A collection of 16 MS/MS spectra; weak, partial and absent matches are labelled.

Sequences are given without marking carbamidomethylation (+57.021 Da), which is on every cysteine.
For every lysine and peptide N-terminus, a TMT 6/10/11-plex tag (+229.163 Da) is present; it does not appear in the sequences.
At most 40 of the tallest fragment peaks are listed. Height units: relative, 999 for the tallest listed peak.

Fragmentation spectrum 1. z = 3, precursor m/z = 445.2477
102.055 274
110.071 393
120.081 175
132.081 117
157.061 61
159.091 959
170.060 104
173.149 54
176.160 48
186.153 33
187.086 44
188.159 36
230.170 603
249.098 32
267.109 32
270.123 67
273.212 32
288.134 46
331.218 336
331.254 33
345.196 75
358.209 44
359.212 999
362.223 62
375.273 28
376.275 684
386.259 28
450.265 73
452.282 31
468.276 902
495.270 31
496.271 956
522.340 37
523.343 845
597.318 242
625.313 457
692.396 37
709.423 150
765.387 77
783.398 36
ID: EHNSNFK [0.35]; else something else [0.65]
Peak labels: 376.275 = y(1); 523.343 = y(2); 359.212 = b(1); 496.271 = b(2); 331.218 = a(1); 468.276 = a(2); 102.055 = Imm-E; 110.071 = Imm-H; 120.081 = Imm-F; 230.170 = tag ion

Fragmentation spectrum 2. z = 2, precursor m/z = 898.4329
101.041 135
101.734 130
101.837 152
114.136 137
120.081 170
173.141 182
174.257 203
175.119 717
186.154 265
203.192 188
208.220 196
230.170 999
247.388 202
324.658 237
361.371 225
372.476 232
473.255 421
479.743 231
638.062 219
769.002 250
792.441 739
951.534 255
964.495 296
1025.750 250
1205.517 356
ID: QDACQGDSGGVFAVR [0.80]; else something else [0.20]
Peak labels: 175.119 = y(1); 792.441 = y(8); 964.495 = y(10); 473.255 = b(2); 1205.517 = b(10); 120.081 = Imm-F; 230.170 = tag ion

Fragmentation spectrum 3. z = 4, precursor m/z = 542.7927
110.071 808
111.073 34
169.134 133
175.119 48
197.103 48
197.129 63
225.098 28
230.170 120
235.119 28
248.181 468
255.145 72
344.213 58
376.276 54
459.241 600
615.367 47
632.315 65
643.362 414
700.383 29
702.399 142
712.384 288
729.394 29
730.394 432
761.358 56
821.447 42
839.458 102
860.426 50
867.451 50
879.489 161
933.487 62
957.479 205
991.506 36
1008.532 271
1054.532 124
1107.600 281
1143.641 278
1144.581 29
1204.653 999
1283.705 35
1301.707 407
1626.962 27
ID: none found

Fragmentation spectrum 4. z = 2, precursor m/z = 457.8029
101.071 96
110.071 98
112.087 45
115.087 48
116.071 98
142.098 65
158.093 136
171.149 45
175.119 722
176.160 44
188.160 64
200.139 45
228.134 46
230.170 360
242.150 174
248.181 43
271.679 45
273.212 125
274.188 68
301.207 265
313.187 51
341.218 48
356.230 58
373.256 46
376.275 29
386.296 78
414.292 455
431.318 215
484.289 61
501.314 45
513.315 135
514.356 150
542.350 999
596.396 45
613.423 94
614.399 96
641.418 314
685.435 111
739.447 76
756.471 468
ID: no confident match

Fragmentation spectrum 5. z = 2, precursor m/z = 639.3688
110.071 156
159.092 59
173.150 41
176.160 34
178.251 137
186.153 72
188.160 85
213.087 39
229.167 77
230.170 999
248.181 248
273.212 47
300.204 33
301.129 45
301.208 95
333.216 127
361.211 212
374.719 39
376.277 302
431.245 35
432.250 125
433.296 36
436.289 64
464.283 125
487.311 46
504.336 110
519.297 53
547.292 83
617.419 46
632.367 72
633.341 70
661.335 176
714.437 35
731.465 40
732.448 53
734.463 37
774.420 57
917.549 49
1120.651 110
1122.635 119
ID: unassigned

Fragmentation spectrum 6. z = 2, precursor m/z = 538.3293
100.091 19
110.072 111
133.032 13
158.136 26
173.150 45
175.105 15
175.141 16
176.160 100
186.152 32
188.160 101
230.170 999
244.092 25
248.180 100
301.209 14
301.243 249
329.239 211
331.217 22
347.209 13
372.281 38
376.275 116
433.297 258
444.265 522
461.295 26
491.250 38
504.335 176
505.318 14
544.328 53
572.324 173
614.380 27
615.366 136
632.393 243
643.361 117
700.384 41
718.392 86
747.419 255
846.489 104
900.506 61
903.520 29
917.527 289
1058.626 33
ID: not identified

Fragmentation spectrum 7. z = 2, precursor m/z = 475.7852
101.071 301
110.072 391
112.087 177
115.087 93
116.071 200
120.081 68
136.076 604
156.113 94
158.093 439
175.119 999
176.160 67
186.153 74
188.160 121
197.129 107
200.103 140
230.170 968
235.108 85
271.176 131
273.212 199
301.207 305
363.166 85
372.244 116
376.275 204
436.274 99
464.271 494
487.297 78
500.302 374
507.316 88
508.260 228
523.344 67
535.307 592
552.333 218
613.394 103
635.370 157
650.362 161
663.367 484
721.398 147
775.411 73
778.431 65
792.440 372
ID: no peptide assigned

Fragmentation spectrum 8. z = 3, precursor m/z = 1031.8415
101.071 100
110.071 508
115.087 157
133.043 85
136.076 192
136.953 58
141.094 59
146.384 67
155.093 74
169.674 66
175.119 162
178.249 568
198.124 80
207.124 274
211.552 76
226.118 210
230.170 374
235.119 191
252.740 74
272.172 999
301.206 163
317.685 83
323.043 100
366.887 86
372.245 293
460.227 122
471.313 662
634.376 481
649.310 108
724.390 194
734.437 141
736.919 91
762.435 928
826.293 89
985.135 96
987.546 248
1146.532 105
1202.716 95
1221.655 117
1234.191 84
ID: unknown

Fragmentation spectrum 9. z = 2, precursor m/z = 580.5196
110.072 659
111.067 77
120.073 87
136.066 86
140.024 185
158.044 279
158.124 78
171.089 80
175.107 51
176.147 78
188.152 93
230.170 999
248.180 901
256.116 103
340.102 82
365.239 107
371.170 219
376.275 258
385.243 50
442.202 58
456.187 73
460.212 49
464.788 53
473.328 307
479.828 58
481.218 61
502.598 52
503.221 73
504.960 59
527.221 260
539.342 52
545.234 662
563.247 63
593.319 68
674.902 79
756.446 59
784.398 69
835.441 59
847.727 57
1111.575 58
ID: not identified

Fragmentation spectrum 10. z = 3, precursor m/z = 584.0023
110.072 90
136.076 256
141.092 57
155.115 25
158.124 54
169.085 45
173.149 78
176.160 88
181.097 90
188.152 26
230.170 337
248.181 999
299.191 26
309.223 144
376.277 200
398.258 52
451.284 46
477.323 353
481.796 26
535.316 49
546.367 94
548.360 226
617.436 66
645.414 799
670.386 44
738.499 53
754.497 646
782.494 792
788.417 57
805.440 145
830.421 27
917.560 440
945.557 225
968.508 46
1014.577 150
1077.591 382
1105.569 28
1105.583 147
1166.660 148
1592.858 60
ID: not identified

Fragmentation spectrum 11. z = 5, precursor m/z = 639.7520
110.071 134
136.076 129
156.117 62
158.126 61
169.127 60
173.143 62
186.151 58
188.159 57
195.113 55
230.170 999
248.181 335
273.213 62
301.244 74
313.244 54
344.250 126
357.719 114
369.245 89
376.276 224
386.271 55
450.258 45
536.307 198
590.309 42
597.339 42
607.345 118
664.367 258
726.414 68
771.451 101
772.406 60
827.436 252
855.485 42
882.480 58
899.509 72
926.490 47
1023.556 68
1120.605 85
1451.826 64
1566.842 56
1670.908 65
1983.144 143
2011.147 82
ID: RPMGQM[+15.9949]KPDDSKPPVYGACK [0.75]; else RPM[+15.9949]GQMKPDDSKPPVYGACK [0.10]
Protein: Fumarylacetoacetase (FAH, P16930)
Position in protein: 175-194
Organism: Homo sapiens
Peak labels for the leading candidate: 376.276 = y(1); 536.307 = y(2); 607.345 = y(3); 664.367 = y(4); 827.436 = y(5); 926.490 = y(6); 1023.556 = y(7); 1120.605 = y(8); 386.271 = b(1); 597.339 = b(3)-NH3; 882.480 = b(6)-CH4SO; 1451.826 = b(9)-CH4SO; 1566.842 = b(10)-CH4SO; 2011.147 = b(12)-CH4SO; 772.406 = int. PDDSK; 136.076 = Imm-Y; 230.170 = tag ion

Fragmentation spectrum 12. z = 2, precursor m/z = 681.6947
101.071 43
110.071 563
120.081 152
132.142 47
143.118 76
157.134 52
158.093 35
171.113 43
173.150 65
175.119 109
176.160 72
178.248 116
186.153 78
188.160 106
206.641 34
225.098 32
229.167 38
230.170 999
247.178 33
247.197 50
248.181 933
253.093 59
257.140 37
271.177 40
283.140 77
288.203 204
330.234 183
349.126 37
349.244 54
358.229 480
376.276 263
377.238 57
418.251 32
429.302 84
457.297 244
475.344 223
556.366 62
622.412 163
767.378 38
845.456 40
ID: no peptide assigned

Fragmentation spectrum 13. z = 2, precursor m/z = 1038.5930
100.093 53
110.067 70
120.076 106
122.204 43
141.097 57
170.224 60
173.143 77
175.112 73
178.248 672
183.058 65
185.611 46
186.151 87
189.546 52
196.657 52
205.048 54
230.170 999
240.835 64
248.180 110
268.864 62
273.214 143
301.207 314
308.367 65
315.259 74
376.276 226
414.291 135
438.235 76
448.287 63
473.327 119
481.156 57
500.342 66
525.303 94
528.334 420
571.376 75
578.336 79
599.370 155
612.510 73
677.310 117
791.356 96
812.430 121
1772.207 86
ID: ALNAPPGTSLISFSDK [0.85]; else something else [0.15]
Molecular formula: C88[13C]8H156N20[15N]2O28
Monoisotopic mass: 2075.1669 Da
Protein: Alanine--glyoxylate aminotransferase (AGXT, P21549)
Position in protein: 210-225
Organism: Homo sapiens
Peak labels: 376.276 = y(1); 578.336 = y(3); 812.430 = y(5); 301.207 = b(1); 414.291 = b(2); 528.334 = b(3); 599.370 = b(4); 273.214 = a(1); 500.342 = a(3); 571.376 = a(4); 230.170 = tag ion

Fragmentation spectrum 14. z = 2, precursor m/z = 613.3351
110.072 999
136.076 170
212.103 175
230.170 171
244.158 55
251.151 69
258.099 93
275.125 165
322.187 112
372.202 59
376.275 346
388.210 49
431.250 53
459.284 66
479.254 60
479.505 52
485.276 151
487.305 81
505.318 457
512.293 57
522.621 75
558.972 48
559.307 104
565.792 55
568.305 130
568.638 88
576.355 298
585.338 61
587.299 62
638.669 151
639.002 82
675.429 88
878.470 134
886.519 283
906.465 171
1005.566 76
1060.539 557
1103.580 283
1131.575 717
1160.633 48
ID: unassigned

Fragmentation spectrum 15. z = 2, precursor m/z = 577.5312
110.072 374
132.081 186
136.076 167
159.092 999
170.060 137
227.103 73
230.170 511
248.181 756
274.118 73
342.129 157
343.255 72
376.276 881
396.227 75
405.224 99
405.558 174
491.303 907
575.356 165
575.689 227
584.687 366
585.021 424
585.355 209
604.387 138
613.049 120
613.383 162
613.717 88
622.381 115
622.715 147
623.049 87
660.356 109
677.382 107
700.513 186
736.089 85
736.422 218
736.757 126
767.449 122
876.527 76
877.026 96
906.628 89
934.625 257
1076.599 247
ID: no reliable match

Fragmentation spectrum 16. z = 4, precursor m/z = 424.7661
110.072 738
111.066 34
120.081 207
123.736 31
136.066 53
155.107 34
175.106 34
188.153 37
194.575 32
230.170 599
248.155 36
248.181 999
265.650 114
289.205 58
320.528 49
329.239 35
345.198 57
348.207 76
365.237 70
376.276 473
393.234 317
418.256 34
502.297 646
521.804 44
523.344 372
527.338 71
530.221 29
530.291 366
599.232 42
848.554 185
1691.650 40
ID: none found

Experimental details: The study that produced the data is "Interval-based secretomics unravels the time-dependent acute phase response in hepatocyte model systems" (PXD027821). Species: Homo sapiens. The protease here was trypsin. For these measurements the instrument was Q Exactive.